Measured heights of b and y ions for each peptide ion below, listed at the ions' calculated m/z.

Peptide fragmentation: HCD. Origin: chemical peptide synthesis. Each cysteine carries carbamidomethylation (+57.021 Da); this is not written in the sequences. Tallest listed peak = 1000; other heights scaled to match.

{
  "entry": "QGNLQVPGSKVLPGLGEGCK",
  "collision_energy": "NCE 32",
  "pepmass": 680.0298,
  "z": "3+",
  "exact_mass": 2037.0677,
  "mz": [147.113, 186.087, 300.130, 307.143, 364.165, 409.197, 413.214, 465.739, 493.208, 541.273, 550.229, 554.809, 579.321, 622.837, 640.341, 651.348, 663.313, 699.874, 720.334, 749.408, 813.438, 817.387, 869.980, 881.448, 927.001, 930.471, 955.512, 1029.540, 1157.635, 1301.688, 1398.741],
  "intensity": [30, 70, 90, 40, 100, 200, 100, 20, 20, 30, 130, 10, 20, 10, 40, 20, 50, 620, 120, 160, 30, 1000, 30, 10, 20, 210, 20, 90, 10, 10, 90],
  "ion": ["y1", "b2", "b3", "y2", "y3", "y8++", "b4", "y9++", "y4", "b5", "y5", "b11++", "y11++", "y12++", "b6", "y13++", "y6", "y14++", "y7", "y15++", "y16++", "y8", "y17++", "b9", "y18++", "y9", "y19++", "y10", "y11", "y13", "y14"]
}

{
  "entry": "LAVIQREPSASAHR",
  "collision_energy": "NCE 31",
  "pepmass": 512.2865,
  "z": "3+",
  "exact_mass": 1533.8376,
  "mz": [175.119, 185.128, 284.197, 341.224, 397.281, 505.760, 569.789, 626.331, 675.865, 711.384],
  "intensity": [100, 420, 200, 20, 10, 260, 940, 1000, 800, 370],
  "ion": ["y1", "b2", "b3", "b6++", "b4", "y9++", "y10++", "y11++", "y12++", "y13++"]
}

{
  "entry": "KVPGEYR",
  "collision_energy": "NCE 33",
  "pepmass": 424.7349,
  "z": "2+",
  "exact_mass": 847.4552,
  "mz": [175.119, 228.171, 311.153, 338.182, 467.225, 524.246, 621.299, 720.367],
  "intensity": [160, 50, 190, 180, 20, 160, 1000, 60],
  "ion": ["y1", "b2", "y5++", "y2", "y3", "y4", "y5", "y6"]
}

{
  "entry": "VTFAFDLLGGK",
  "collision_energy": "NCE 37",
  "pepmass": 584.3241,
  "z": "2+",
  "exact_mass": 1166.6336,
  "mz": [147.113, 201.123, 204.134, 261.156, 348.192, 374.240, 419.229, 487.324, 566.297, 602.351, 749.419, 820.456, 967.525, 1068.572],
  "intensity": [140, 610, 180, 1000, 80, 710, 110, 560, 110, 450, 970, 950, 700, 300],
  "ion": ["y1", "b2", "y2", "y3", "b3", "y4", "b4", "y5", "b5", "y6", "y7", "y8", "y9", "y10"]
}

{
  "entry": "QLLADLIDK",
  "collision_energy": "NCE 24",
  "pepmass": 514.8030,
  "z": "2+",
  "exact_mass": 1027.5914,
  "mz": [147.113, 242.150, 262.140, 337.690, 355.234, 375.224, 394.232, 488.308, 603.335, 674.372, 787.456, 882.493, 900.540],
  "intensity": [80, 230, 240, 10, 80, 120, 440, 260, 630, 1000, 800, 10, 50],
  "ion": ["y1", "b2", "y2", "y6++", "b3", "y3", "y7++", "y4", "y5", "y6", "y7", "b8", "y8"]
}

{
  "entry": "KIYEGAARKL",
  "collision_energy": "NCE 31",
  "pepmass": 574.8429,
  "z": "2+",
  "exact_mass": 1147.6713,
  "mz": [242.186, 405.250, 454.253, 487.335, 509.296, 510.795, 615.394, 744.436, 889.489, 907.500, 1020.584],
  "intensity": [90, 30, 110, 40, 50, 40, 270, 260, 40, 1000, 300],
  "ion": ["b2", "b3", "y8++", "y4", "b9++", "y9++", "y6", "y7", "b8", "y8", "y9"]
}

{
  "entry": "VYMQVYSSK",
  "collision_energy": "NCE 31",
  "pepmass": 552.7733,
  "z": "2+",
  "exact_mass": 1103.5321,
  "mz": [147.113, 263.139, 321.177, 394.180, 421.707, 484.240, 503.239, 522.238, 583.309, 711.367, 842.408, 1005.471],
  "intensity": [120, 360, 170, 20, 40, 280, 10, 60, 260, 340, 1000, 290],
  "ion": ["y1", "b2", "y3", "b3", "y7++", "y4", "y8++", "b4", "y5", "y6", "y7", "y8"]
}

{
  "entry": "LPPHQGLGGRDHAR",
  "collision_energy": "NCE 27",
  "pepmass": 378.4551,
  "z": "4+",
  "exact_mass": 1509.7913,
  "mz": [175.119, 211.144, 246.156, 356.186, 383.215, 384.697, 401.875, 434.225, 441.239, 466.576, 469.749, 498.242, 533.779, 602.308, 650.835],
  "intensity": [70, 60, 10, 20, 160, 170, 810, 1000, 80, 990, 390, 20, 690, 380, 290],
  "ion": ["y1", "b2", "y2", "y6++", "y3", "y7++", "y11+++", "y12+++", "y8++", "y13+++", "y9++", "y4", "y10++", "y11++", "y12++"]
}

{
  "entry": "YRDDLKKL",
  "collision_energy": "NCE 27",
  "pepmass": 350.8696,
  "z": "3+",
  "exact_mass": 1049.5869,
  "mz": [132.102, 194.650, 218.103, 251.192, 260.197, 275.616, 308.705, 320.172, 366.219, 388.292, 435.199, 444.269, 460.253, 501.376, 550.226, 616.403, 663.310, 791.405],
  "intensity": [40, 10, 20, 920, 130, 30, 40, 120, 30, 440, 110, 30, 60, 30, 1000, 20, 50, 100],
  "ion": ["y1", "y3++", "b3++", "y4++", "y2", "b4++", "y5++", "b2", "y6++", "y3", "b3", "y7++", "b7++", "y4", "b4", "y5", "b5", "b6"]
}

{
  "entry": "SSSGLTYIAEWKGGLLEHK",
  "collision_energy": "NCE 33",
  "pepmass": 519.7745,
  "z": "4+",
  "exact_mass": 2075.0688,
  "mz": [147.113, 175.071, 284.172, 319.125, 413.214, 432.209, 441.264, 526.298, 533.257, 534.303, 598.825, 634.343, 639.382, 690.885, 696.320, 696.404, 753.425, 772.417, 822.941, 881.520, 907.994, 1067.600, 1196.642, 1267.679],
  "intensity": [180, 240, 370, 50, 80, 70, 110, 140, 110, 400, 190, 1000, 20, 440, 50, 70, 730, 190, 250, 280, 20, 90, 30, 60],
  "ion": ["y1", "b2", "y2", "b4", "y3", "b5", "y8++", "y4", "b6", "y9++", "y10++", "y11++", "y5", "y12++", "b7", "y6", "y7", "y13++", "y14++", "y8", "y16++", "y9", "y10", "y11"]
}